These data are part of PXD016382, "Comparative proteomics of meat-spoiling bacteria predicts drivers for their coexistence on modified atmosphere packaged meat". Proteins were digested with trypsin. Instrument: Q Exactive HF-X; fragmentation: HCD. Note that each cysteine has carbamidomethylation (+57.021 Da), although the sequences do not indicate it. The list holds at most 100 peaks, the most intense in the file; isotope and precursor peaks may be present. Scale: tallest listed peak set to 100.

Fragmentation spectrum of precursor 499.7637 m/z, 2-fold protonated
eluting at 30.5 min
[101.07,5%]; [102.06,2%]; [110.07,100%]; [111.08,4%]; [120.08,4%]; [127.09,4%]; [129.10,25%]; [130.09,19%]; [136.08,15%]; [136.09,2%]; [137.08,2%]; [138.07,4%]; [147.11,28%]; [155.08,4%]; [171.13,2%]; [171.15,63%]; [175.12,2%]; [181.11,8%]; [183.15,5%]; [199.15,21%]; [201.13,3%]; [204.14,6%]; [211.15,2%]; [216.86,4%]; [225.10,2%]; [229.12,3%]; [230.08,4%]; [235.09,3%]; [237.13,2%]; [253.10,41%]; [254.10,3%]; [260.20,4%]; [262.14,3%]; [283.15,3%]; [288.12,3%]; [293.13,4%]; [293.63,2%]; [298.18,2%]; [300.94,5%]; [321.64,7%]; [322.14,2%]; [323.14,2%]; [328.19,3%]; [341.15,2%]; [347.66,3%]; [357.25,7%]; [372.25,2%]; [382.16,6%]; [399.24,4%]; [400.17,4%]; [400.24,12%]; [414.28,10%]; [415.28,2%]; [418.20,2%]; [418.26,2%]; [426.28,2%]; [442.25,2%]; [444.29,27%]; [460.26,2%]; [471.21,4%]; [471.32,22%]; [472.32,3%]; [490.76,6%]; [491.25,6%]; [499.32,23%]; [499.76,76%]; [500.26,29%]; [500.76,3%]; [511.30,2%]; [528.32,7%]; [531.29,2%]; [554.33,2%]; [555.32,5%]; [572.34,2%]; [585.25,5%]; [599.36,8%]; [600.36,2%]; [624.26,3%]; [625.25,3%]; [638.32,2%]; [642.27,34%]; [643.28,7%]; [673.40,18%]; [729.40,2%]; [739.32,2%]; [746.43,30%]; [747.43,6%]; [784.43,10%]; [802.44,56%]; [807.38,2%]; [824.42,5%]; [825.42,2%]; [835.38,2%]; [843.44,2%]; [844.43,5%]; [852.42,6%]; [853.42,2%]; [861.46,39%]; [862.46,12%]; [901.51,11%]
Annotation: 110.07 = Imm-H; 111.08 = Imm-H+i; 120.08 = Imm-F; 127.09 = GP-CO internal; 129.10 = y1-H2O; 130.09 = y1-NH3; 147.11 = y1; 155.08 = GP internal; 183.15 = PI-CO internal; 211.15 = PI internal; 225.10 = a2; 235.09 = b2-H2O; 253.10 = b2; 254.10 = b2+i; 260.20 = y2; 293.13 = b5(2+); 293.63 = b5(2+)+i; 321.64 = b6(2+); 322.14 = b6(2+)+i; 357.25 = y3; 382.16 = b3-H2O; 400.17 = b3; 414.28 = y4; 415.28 = y4+i; 418.20 = b8-NH3(2+); 471.21 = b4; 490.76 = prec-H2O(2+); 491.25 = prec-NH3(2+); 499.76 = prec(2+); 500.26 = prec(2+)+i; 500.76 = prec(2+)+2i; 528.32 = y5; 585.25 = b5; 599.36 = y6; 600.36 = y6+i; 624.26 = b6-H2O; 625.25 = b6-NH3; 642.27 = b6; 643.28 = b6+i; 729.40 = y7-NH3; 739.32 = b7; 746.43 = y7; 747.43 = y7+i; 824.42 = a8; 825.42 = a8+i; 835.38 = b8-NH3; 843.44 = y8-H2O; 844.43 = y8-NH3; 852.42 = b8; 853.42 = b8+i; 861.46 = y8; 862.46 = y8+i
Candidate: HDFANGPIK
Assignment confidence: high, 99%
PTMs: none; Theoretical neutral mass: 997.4981 Da; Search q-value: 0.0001; Species: Brochothrix thermosphacta; Observed mass: 997.513 Da